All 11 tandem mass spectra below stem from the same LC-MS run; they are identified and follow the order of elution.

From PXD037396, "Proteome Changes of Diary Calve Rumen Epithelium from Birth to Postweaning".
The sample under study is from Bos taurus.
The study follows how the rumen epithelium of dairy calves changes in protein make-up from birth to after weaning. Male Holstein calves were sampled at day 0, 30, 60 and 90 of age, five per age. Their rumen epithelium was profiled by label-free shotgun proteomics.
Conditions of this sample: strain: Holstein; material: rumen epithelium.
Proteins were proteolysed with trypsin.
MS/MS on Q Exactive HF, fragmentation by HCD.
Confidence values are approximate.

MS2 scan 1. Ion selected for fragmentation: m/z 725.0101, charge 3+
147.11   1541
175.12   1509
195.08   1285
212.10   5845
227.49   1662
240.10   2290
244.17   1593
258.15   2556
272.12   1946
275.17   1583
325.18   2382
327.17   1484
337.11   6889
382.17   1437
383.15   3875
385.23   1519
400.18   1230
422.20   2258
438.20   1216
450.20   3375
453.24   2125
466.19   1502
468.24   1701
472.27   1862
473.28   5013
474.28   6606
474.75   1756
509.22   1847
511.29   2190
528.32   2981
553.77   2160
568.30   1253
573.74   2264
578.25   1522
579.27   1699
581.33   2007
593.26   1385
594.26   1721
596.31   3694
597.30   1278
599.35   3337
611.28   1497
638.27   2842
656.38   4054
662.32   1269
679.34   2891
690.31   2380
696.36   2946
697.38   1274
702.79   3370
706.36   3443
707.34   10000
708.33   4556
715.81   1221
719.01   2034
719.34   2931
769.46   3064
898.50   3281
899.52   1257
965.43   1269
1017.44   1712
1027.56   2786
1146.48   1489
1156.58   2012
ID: RKQEEC[+57.0215]GEEEELQQRPK (prob. 99%)
Modified residues: carbamidomethylation on C6
Error: -6.7 ppm
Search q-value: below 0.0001
Organism: Bos taurus
Neutral mass: 2172.008 Da
Ions assigned: y1 (147.11), y2 (244.17), y4 (528.32), y5 (656.38), y6 (769.46), y6++ (385.23), y7 (898.50), y8 (1027.56), y9 (1156.58), b8 (1017.44), b8++ (509.22), b9 (1146.48), b9++ (573.74), b10++ (638.27), b11++ (702.79), b15++ (965.43), y4-NH3 (511.29), b5-H2O++ (327.17), precursor-H2O+++ (719.01), precursor-NH3+++ (719.34)

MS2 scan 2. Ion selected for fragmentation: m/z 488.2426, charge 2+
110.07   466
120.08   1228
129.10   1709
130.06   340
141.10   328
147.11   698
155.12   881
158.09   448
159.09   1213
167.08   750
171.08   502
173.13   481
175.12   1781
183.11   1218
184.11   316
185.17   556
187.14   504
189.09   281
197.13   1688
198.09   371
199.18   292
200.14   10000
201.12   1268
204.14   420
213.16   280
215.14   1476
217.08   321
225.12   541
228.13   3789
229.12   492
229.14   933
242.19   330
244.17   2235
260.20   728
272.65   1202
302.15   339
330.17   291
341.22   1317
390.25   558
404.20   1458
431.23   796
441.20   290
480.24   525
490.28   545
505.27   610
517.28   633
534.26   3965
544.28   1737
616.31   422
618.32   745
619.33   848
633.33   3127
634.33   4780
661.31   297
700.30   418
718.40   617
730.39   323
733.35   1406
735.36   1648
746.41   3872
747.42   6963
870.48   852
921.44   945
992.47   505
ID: ELDTIC[+57.0215]PK (prob. 90%)
Modified residues: carbamidomethylation on C6
Error: -3.7 ppm
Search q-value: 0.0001
Organism: Bos taurus
Neutral mass: 974.471 Da
Ions assigned: y1 (147.11), y2 (244.17), y3 (404.20), y4 (517.28), y5 (618.32), y6 (733.35), y1-H2O (129.10), b2-H2O (225.12), b4-H2O (441.20), a2 (215.14), a3 (330.17)
Probable second peptide in the scan: IKDIAWTEDSKR/3 at m/z 487.93, with y1 (175.12), b2 (242.19), y4 (505.27), y6 (735.36), y7 (921.44), y8 (992.47)

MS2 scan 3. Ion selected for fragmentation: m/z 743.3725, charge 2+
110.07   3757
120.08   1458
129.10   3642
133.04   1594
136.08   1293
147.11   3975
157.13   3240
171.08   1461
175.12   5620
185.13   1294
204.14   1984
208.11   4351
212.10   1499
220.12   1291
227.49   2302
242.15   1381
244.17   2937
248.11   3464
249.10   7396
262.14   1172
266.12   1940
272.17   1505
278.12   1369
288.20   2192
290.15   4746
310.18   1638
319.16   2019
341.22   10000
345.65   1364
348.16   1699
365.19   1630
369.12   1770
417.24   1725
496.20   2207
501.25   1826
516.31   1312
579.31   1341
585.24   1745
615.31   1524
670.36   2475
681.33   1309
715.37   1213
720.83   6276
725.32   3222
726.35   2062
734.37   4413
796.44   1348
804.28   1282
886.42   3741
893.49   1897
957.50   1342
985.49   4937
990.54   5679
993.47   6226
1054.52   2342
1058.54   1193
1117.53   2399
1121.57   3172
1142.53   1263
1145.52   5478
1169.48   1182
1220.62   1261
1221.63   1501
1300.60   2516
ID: QHVKPLFNMEDK (prob. 90%)
Modified residues: none
Error: -9.5 ppm
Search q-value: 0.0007
Organism: Bos taurus
Neutral mass: 1484.730 Da
Ions assigned: y1 (147.11), y2 (262.14), y8 (993.47), y9 (1121.57), b2 (266.12), b3 (365.19), y1-H2O (129.10), b2-H2O (248.11), b2-NH3 (249.10), b3-NH3 (348.16), precursor-H2O++ (734.37), imm(H) (110.07), imm(F) (120.08)

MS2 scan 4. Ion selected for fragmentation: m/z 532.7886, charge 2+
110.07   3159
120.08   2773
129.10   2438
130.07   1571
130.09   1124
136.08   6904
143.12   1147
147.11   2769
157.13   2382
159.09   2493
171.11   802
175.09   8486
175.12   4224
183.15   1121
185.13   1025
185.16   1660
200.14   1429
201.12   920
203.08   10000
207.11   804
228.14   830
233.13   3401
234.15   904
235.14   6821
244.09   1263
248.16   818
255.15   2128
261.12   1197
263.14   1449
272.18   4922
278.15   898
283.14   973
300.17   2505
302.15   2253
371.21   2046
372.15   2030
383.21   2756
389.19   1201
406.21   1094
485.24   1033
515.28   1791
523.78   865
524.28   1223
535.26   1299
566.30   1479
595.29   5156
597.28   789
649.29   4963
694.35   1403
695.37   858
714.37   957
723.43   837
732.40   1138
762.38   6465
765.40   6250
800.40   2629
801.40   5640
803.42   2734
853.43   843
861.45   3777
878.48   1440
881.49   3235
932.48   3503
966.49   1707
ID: WLAVPDHAR (prob. 99%)
Modified residues: none
Error: +5.9 ppm
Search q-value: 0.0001
Organism: Bos taurus
Neutral mass: 1063.563 Da
Ions assigned: y1 (175.12), y3 (383.21), y5 (595.29), y6 (694.35), y7 (765.40), y8 (878.48), b2 (300.17), b3 (371.21), b7-H2O (801.40), a2 (272.18), imm(H) (110.07), imm(W) (159.09)

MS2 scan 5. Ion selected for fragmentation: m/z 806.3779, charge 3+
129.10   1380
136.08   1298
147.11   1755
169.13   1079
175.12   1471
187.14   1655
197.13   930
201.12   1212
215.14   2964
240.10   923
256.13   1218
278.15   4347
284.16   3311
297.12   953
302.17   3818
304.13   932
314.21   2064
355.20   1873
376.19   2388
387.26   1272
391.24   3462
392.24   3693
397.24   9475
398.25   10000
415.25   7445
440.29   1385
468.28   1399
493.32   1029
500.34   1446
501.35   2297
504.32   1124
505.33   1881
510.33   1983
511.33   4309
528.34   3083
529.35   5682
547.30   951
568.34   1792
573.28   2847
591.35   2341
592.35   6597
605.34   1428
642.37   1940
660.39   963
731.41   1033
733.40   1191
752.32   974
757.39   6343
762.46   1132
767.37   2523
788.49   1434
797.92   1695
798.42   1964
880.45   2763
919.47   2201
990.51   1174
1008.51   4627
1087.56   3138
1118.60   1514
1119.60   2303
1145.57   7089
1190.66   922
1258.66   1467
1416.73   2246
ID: EQGYTPSGPGNQNPAGMYPVAGPK (prob. 90%)
Modified residues: none
Error: +0.0 ppm
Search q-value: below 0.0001
Organism: Bos taurus
Neutral mass: 2416.112 Da
Ions assigned: y1 (147.11), y6 (568.34), y7 (731.41), y9 (919.47), y10 (990.51), y11 (1087.56), y1-H2O (129.10), y3-NH3 (284.16), y4-NH3 (355.20), b2-H2O (240.10), b3-H2O (297.12), imm(Y) (136.08)
Probable second peptide in the scan: VPSAIHQLYLDSNR/2 at m/z 806.93, with y1 (175.12), b2 (197.13), y3 (376.19), b5 (468.28), b6 (605.34), b7 (733.40), y6 (767.37), y7 (880.45), y8 (1008.51), y9 (1145.57), y10 (1258.66), y12 (1416.73)

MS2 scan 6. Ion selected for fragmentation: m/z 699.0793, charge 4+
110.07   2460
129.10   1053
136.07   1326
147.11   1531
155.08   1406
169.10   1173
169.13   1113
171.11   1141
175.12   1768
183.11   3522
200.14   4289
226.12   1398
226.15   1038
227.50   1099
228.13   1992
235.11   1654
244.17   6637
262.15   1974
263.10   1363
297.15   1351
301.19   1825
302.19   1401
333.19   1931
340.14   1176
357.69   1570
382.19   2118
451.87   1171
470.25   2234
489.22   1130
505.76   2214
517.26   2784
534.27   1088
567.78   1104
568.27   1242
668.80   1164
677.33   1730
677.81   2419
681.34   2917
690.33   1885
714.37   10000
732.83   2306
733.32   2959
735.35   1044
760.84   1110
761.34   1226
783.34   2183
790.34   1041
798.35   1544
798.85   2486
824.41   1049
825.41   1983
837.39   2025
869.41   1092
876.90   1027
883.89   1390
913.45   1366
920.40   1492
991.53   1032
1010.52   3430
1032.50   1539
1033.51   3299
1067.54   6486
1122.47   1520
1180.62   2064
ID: QVEATVHKGDEC[+57.0215]QMLGPAQPFHWK (prob. 90%)
Modified residues: carbamidomethylation on C12
Error: -10.1 ppm
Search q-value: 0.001
Organism: Bos taurus
Neutral mass: 2792.288 Da
Ions assigned: y1 (147.11), y2 (333.19), y3 (470.25), y5 (714.37), y5++ (357.69), y8 (1010.52), y8++ (505.76), y9 (1067.54), y9++ (534.27), y10 (1180.62), b2 (228.13), b12++ (677.81), y1-H2O (129.10), y6-NH3 (825.41), b3-NH3 (340.14), b12-H2O++ (668.80), b13-H2O++ (732.83), b13-NH3++ (733.32), b14-H2O++ (798.35), b14-NH3++ (798.85), b16-NH3++ (883.89), a2 (200.14), int GP (155.08), int PA (169.10), int LG (171.11), int QP (226.12), int PAQ (297.15), int PFH (382.19), int PFHW (568.27), imm(H) (110.07)

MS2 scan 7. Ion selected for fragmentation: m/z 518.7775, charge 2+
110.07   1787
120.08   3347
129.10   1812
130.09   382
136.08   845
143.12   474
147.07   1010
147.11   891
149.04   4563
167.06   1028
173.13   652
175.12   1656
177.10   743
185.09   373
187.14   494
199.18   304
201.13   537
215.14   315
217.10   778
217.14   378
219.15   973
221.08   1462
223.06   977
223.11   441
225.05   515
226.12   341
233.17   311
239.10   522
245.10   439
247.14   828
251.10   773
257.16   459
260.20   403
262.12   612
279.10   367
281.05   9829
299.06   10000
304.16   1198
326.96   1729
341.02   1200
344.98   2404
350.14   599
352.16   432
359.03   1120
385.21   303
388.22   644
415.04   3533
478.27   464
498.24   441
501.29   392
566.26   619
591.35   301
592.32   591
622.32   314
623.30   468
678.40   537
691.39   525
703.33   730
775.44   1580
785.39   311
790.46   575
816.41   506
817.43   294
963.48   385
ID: FNPSISMIK (prob. 90%)
Modified residues: none
Error: -1.8 ppm
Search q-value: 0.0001
Organism: Bos taurus
Neutral mass: 1035.540 Da
Ions assigned: y1 (147.11), y2 (260.20), y4 (478.27), y5 (591.35), y6 (678.40), y7 (775.44), y7++ (388.22), b2 (262.12), y1-H2O (129.10), y1-NH3 (130.09), b2-NH3 (245.10), imm(F) (120.08)

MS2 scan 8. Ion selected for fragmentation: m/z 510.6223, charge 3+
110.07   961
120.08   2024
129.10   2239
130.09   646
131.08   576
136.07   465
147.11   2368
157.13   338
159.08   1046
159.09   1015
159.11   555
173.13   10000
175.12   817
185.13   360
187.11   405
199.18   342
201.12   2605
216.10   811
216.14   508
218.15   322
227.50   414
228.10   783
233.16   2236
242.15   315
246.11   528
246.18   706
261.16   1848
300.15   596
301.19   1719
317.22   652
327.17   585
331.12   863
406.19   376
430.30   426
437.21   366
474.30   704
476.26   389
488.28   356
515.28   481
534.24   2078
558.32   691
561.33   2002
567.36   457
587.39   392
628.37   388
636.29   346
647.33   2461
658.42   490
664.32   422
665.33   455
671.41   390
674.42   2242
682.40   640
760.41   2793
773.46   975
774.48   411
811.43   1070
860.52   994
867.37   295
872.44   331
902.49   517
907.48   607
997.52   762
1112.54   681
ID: SKLADLEDALQKAK (prob. 99%)
Modified residues: none
Error: -0.7 ppm
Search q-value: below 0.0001
Neutral mass: 1528.845 Da
Ions assigned: y1 (147.11), y2 (218.15), y4 (474.30), y5 (587.39), y7 (773.46), y8 (902.49), b2 (216.14), b5 (515.28), b6 (628.37), b8 (872.44), y1-H2O (129.10), y1-NH3 (130.09), y2-NH3 (201.12)

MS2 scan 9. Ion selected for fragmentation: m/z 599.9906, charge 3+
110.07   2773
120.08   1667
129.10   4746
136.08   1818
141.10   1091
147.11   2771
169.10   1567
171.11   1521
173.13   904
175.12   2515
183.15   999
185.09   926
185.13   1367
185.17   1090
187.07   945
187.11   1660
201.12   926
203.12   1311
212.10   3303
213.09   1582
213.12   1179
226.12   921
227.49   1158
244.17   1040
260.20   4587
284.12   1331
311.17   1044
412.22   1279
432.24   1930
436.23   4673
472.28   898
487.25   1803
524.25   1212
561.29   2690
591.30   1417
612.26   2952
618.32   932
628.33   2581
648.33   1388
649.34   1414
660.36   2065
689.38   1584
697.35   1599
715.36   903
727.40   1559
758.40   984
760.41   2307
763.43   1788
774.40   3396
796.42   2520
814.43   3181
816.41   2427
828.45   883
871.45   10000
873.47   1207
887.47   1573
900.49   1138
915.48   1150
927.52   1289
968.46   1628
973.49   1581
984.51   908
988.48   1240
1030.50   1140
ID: VKGEVDVSLPNVEGDLK (prob. 99%)
Modified residues: none
Error: -1.1 ppm
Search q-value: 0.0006
Organism: Bos taurus
Neutral mass: 1796.950 Da
Ions assigned: y1 (147.11), y2 (260.20), y4 (432.24), y5 (561.29), y6 (660.36), y7 (774.40), y8 (871.45), y8++ (436.23), b6 (628.33), b7 (727.40), b8 (814.43), b9 (927.52), y1-H2O (129.10), b8-H2O (796.42), int PNV (311.17), int SLPN (412.22), int PNVEGD (612.26)

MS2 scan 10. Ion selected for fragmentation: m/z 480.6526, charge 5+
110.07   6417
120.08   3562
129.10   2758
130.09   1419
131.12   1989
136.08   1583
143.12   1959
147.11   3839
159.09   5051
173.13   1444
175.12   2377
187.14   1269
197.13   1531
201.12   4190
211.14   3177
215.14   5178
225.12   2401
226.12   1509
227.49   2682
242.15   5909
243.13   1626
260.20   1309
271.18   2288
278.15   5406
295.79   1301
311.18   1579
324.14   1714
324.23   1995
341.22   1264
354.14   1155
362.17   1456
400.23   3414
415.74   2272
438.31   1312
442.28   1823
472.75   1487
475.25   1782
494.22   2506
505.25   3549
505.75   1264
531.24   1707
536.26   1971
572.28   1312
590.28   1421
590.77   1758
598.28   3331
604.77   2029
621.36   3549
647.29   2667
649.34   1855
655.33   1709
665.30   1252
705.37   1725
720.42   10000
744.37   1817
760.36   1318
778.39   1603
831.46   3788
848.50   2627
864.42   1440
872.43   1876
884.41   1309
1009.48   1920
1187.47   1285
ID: LEAQHQALVTLWHQLHTDMK (prob. 99%)
Modified residues: none
Error: +2.1 ppm
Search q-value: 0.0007
Organism: Bos taurus
Neutral mass: 2398.227 Da
Ions assigned: y1 (147.11), y2 (278.15), y4 (494.22), y6 (744.37), y7 (872.43), y8 (1009.48), y8++ (505.25), y9++ (598.28), y11++ (705.37), b2 (243.13), b7 (778.39), y1-H2O (129.10), y1-NH3 (130.09), b2-H2O (225.12), b7-H2O (760.36), a2 (215.14), int HTD (354.14), imm(H) (110.07), imm(W) (159.09)

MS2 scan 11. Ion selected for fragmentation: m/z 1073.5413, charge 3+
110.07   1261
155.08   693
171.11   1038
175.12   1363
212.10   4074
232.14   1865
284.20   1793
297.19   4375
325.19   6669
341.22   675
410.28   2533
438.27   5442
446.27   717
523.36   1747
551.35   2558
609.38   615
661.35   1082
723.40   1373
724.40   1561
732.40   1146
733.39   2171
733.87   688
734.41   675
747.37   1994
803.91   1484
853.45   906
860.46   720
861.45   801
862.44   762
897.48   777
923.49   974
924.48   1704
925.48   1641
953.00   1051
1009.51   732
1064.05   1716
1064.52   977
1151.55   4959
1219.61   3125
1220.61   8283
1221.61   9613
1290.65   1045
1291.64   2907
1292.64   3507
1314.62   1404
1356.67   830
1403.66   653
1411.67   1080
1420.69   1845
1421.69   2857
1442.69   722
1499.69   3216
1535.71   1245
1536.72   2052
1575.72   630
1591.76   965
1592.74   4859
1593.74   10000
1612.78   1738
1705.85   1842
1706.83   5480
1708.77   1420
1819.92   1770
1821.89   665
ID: VALLGGSHGGFLSC[+57.0215]HLIGQYPETYGAC[+57.0215]VVR (prob. 90%)
Modified residues: carbamidomethylation on C14 and carbamidomethylation on C27
Error: +6.8 ppm
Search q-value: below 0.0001
Organism: Bos taurus
Neutral mass: 3217.602 Da
Ions assigned: y1 (175.12), y6 (661.35), y10 (1151.55), y11 (1314.62), y12 (1442.69), y13 (1499.69), y14 (1612.78), y26++ (1411.67), b2 (171.11), b3 (284.20), b14 (1356.67), b15++ (747.37), b16++ (803.91), b17++ (860.46), b19++ (953.00), imm(H) (110.07)